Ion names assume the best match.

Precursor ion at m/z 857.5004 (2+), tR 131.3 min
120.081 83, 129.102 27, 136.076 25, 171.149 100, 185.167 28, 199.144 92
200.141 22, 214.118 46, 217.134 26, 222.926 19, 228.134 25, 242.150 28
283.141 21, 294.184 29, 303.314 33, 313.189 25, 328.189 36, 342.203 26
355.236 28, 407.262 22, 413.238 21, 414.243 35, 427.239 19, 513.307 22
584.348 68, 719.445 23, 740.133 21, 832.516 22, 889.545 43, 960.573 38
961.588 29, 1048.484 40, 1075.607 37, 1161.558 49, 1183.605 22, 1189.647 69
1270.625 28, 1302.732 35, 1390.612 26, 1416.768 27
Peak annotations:
- 171.149: a2
- 199.144: b2
- 120.081: imm(F)
- 1189.647: y11
- 214.118: internal VN
- 889.545: y8
- 960.573: y9
- 1075.607: y10
- 1302.732: y12
- 294.184: y2
- 242.150: internal LQ
- 129.102: y1-H2O
- 1416.768: y13
- 228.134: internal NL
- 719.445: y6
- 832.516: y7
- 407.262: y3
Best candidate: VVVNLNDAGLALQLFK (firm, 99%)
Modifications: none
Chemical formula: C79H132N20O22
Theoretical neutral mass: 1712.9825 Da
Explained intensity: 53%
Bonds covered: 11 of 15
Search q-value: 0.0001
Precursor neutral mass: 1712.986 Da
Order taken from the database: A11-Q13, F15-K16

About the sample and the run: The proteins underwent trypsin digestion. Spectra were acquired by HCD fragmentation.